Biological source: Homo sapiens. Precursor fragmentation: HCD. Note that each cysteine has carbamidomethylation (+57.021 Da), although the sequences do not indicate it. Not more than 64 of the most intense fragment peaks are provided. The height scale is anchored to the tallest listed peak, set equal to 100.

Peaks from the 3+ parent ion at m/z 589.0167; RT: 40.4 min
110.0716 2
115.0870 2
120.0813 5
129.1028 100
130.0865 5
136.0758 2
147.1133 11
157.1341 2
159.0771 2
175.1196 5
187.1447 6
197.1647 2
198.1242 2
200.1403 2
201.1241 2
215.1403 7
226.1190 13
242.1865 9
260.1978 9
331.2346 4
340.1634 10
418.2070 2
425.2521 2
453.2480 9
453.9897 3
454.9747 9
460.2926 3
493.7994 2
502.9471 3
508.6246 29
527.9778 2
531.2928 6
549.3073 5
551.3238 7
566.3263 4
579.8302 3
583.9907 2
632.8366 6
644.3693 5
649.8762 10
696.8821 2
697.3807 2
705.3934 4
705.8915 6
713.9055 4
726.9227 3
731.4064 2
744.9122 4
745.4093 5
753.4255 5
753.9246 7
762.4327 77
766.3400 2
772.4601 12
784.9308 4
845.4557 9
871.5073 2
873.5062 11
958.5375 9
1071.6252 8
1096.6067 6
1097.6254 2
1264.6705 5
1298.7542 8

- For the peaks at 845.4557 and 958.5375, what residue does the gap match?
  The spacing of 113.0818 matches leucine or isoleucine (L/I), whose residue mass is 113.0841.

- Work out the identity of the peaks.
  y1 +K (147.11), y2 +L (260.20), y6 (731.41), y7 +N (845.46), y8 +I (958.54), y9 +L (1071.63), y11 +NL (1298.75), y11++ (649.88), y12++ +Q (713.91), y13++ +P (762.43), y13+++ (508.62), y14+++ +K (551.32), b2 +LK (242.19), b13++ (753.43), y1-H2O (129.10), y1-NH3 (130.09), y12-NH3++ (705.39), y13-NH3++ (753.92), b13-NH3++ (744.91), int(PQN) (340.16), int(PQNL) (453.25), y12-NH3++ iso1 (705.89), b13-NH3++ iso1 (745.41)

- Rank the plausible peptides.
  #1 LKPQNLLINERGELK, 0.99